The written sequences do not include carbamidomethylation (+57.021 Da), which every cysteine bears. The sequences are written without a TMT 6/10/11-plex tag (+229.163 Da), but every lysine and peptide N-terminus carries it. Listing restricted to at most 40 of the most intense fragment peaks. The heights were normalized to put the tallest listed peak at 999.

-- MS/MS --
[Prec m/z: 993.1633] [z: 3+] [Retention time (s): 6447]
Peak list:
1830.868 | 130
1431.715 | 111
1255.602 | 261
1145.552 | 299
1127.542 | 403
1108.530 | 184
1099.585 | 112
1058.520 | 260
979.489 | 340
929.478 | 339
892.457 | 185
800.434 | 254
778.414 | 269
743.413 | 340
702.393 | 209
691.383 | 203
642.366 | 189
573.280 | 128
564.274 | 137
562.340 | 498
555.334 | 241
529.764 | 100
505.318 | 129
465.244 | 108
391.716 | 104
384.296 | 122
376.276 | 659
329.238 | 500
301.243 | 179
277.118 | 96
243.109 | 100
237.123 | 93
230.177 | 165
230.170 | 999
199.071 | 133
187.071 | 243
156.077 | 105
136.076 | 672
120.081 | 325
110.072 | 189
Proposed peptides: {"VPESTGEESLSTYIFESNSEGEK": "90%"}
Chemical formula: C123[13C]8H203N27[15N]2O49 | Calculated mass: 2976.4494 Da | Cleavages seen: 17 of 22 | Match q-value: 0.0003 | Source protein: DCC-interacting protein 13-beta (APPL2, Q8NEU8) | Taxon: Homo sapiens
What each peak is:
120.081,F immonium
136.076,Y immonium
187.071,internal GE
230.170,whole tag
277.118,internal FE
301.243,a1
329.238,b1
376.276,y1
505.318,y2
555.334,b3
562.340,y3
642.366,b4
691.383,y4
743.413,b5
778.414,y5
800.434,b6
892.457,y6
929.478,b7
979.489,y7
1058.520,b8
1108.530,y8
1127.542,b9-H2O
1145.552,b9
1255.602,y9

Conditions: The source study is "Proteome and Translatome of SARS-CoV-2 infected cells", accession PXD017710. Sample: Homo sapiens. The peptides result from digestion with trypsin. The spectra come from Q Exactive HF, and fragmentation was by HCD.